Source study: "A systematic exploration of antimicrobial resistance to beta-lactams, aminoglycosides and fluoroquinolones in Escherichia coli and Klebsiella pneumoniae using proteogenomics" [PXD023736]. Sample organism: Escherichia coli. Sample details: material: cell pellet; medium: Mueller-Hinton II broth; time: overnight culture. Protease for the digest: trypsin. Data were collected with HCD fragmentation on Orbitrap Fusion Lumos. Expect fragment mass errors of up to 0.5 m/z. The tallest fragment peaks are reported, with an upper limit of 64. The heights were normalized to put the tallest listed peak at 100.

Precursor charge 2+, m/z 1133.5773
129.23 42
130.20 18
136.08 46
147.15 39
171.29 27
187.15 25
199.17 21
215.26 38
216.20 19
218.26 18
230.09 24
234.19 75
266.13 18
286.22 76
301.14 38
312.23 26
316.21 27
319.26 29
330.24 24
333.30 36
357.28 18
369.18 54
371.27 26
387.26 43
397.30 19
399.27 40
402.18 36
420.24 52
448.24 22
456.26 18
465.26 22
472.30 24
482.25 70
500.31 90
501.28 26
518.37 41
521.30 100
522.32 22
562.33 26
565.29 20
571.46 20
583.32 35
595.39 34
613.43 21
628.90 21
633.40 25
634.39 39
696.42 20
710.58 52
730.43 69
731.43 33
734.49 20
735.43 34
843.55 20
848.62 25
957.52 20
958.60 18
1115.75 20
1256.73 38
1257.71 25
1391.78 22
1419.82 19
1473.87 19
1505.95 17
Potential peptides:
1) VVYRPDINQGNYLTANDVSK (99%)
Calculated monoisotopic mass: 2265.1390 Da | Mass error: +0.5 ppm | Intensity explained: 41% | Bonds covered: 14 of 19 | Protein: Outer membrane protein assembly factor BamE (bamE, P0A937) | Stretches of unproven order: Y3-R4, P5-D6, Q9-N11
Peak assignments: y1 at 147.15 | y2 at 234.19 | y3 at 333.30 | y4 at 448.24 | y5 at 562.33 | y6 at 633.40 | y7 at 734.49 | b2 at 199.17 | b4 at 518.37 | b6 at 730.43 | b7 at 843.55 | b8 at 957.52 | b11 at 1256.73 | b11 2+ at 628.90 | b12 at 1419.82 | b12 2+ at 710.58 | y1-H2O at 129.23 | y3-NH3 at 316.21 | b4-H2O at 500.31 | a2 at 171.29 | a12 at 1391.78 | imm. Y at 136.08 | b6 isotope at 731.43 | b11 isotope at 1257.71